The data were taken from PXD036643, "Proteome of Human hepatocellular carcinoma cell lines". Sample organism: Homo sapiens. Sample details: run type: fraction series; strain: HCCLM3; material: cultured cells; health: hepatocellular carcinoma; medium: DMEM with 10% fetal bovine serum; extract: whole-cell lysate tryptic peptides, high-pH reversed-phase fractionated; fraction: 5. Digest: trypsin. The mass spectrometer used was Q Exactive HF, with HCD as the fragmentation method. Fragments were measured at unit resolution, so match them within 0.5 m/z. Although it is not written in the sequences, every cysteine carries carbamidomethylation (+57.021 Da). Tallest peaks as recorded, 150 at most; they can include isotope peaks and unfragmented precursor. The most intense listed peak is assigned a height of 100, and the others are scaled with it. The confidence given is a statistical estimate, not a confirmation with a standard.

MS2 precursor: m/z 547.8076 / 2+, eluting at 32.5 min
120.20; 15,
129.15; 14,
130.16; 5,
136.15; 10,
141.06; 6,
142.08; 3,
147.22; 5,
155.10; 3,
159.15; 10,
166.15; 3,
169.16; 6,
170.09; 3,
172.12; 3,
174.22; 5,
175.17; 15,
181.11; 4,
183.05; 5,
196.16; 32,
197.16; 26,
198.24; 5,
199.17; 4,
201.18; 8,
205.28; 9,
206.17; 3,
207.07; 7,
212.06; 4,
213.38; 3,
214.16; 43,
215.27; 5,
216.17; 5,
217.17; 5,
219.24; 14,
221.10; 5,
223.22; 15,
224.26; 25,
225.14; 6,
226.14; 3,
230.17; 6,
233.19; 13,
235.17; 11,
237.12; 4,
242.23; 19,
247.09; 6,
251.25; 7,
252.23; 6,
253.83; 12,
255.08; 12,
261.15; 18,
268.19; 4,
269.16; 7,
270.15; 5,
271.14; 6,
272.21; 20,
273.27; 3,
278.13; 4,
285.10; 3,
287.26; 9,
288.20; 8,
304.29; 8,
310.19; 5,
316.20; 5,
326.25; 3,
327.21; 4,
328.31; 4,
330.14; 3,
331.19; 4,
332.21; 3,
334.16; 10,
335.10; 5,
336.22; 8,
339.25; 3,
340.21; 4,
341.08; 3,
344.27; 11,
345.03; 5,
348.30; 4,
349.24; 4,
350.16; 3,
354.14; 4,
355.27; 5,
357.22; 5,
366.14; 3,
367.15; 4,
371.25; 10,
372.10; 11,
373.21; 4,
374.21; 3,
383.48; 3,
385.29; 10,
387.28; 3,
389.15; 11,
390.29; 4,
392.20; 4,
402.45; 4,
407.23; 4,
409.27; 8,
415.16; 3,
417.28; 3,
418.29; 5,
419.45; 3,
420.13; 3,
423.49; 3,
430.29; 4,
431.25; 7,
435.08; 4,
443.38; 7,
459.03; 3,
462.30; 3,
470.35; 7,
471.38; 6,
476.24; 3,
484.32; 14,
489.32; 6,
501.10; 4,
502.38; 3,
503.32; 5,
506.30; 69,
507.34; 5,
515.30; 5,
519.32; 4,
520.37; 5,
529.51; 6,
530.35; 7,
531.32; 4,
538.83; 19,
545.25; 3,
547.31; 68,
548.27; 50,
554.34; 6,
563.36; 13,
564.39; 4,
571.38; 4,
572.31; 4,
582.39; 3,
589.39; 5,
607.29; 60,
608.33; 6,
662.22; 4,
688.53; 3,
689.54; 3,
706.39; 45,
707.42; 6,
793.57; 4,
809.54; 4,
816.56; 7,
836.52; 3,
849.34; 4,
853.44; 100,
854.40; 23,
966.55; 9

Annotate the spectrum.
  175.17 y1
  272.21 y2
  409.27 y3
  506.30 y4
  253.83 y4^2
  607.29 y5
  706.39 y6
  853.44 y7
  966.55 y8
  242.23 b2
  389.15 b3
  255.08 y2-NH3
  489.32 y4-NH3
  224.26 b2-H2O
  371.25 b3-H2O
  571.38 b5-H2O
  214.16 a2
  538.83 p-H2O^2
  120.20 imm. F
  390.29 b3 13C
  507.34 y4 13C
  608.33 y5 13C
  707.42 y6 13C
  854.40 y7 13C

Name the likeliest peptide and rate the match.
QLFVTPHPR
Probability: 99%